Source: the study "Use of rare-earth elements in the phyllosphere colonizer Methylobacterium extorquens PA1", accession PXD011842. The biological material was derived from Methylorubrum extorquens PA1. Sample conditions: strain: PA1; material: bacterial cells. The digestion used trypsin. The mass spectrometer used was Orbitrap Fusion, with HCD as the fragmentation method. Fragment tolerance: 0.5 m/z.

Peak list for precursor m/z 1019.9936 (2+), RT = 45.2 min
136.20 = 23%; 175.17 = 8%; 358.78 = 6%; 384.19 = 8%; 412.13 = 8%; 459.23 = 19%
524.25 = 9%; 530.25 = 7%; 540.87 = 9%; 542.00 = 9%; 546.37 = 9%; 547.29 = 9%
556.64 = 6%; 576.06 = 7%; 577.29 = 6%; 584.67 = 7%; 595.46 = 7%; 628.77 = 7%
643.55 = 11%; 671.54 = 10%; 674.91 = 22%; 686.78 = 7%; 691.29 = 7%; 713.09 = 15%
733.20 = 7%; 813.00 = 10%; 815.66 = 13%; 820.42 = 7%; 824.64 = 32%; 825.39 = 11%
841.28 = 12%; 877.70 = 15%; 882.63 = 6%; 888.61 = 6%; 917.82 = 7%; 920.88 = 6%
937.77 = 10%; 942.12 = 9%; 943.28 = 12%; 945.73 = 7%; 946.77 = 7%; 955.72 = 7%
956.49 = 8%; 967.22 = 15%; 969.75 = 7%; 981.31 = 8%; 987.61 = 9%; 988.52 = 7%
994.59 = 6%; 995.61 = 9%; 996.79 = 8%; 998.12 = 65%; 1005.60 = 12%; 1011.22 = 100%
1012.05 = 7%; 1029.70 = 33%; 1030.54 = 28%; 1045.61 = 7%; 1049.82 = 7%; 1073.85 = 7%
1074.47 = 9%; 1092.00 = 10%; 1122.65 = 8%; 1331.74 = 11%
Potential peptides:
1) TSSSQAEGAEREFQAATLR | highly likely
Precursor error: +0.5 ppm
Share of listed intensity explained: 22%
Bond coverage: 5 of 18
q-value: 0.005
Precursor neutral mass: 2037.973 Da
Annotation:
m/z 175.17: y1
m/z 546.37: y9(2+)
m/z 674.91: y12(2+)
m/z 691.29: b7
m/z 882.63: y16(2+)
m/z 969.75: y18(2+)
m/z 1011.22: p-H2O(2+)
m/z 1074.47: y9-NH3
m/z 1331.74: y12-NH3